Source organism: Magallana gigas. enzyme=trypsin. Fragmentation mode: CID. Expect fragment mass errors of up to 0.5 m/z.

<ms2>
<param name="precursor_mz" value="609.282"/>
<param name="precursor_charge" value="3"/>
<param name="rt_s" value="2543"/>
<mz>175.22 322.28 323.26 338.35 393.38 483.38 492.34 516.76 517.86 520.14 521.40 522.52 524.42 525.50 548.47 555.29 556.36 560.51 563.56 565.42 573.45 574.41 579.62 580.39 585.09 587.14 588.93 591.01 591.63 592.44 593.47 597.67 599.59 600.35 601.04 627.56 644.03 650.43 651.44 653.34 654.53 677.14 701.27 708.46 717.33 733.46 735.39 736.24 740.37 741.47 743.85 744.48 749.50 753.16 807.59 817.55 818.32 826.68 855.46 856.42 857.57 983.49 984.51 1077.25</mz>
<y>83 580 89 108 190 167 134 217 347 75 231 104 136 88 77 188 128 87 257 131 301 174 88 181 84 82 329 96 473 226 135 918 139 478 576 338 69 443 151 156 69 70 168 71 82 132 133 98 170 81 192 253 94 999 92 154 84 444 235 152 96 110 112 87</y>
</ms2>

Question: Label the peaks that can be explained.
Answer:
y1	175.22
y2	322.28
y3	393.38
y4	521.40
y5	650.43
y6	749.50
y9 2+	520.14
y10 2+	563.56
y11 2+	627.56
y12 2+	677.14
b5	573.45
b6	701.27
b11 2+	588.93
b12 2+	653.34
b13 2+	717.33
b14 2+	753.16
b15 2+	826.68
b5-H2O	555.29
b13-H2O 2+	708.46
b15-H2O 2+	817.55
y4 isotope	522.52
y5 isotope	651.44

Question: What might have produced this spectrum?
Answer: ETENVQSSSDVEQAFR
Posterior probability: 99%

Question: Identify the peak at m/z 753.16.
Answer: Ion b14 2+ is the peak at m/z 753.16: the first 14 residues (ETENVQSSSDVEQA), charge 2+.